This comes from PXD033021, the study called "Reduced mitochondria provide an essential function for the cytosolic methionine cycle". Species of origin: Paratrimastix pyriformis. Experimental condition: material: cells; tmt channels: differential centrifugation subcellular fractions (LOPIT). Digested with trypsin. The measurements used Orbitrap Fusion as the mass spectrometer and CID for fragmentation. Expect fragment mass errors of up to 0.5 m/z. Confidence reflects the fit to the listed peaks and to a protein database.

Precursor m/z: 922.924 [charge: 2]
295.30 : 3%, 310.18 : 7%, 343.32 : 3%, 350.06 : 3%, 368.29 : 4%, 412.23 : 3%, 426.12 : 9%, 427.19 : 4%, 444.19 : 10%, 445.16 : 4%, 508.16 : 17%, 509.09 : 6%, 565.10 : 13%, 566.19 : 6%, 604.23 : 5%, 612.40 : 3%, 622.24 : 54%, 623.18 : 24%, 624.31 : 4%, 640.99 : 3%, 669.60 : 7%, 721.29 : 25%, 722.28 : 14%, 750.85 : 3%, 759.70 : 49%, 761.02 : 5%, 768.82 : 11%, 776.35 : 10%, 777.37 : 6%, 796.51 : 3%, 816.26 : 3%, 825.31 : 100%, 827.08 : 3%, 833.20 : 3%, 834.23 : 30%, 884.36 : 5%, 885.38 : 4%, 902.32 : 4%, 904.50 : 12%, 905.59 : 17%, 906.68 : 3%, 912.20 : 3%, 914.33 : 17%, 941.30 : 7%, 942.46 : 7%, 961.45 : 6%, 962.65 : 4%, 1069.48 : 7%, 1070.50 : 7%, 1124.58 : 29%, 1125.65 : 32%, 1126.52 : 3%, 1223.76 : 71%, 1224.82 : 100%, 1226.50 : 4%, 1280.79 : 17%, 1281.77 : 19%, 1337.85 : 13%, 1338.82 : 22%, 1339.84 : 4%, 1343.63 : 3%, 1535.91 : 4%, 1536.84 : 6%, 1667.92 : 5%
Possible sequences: {"(tmt)-IC(cam)C(cam)LGAGYVGGPTMC(cam)": "99%"}
Modifications: a TMT 6/10/11-plex tag on the N-terminus, carbamidomethylation on C2, carbamidomethylation on C3 and carbamidomethylation on C15
Formula: C74[13C]4H126N19[15N]O23S4
Theoretical neutral mass: 1843.8292 Da
Bond coverage: 9 of 14
Observed mass: 1843.833 Da
Order not shown by the fragments: C2-L4, G5-A6, P12-T13, M14-C15
Peak labels: [(310.18, "y2"), (343.32, "b1"), (508.16, "y4"), (509.09, "y4 13C"), (565.10, "y5"), (566.19, "y5 13C"), (604.23, "y6-H2O"), (622.24, "y6"), (623.18, "y6 13C"), (721.29, "y7"), (722.28, "y7 13C"), (776.35, "b4"), (884.36, "y8"), (885.38, "y8 13C"), (904.50, "b6"), (941.30, "y9"), (961.45, "b7"), (1069.48, "y11"), (1124.58, "b8"), (1223.76, "b9"), (1280.79, "b10"), (1337.85, "b11"), (1535.91, "b13")]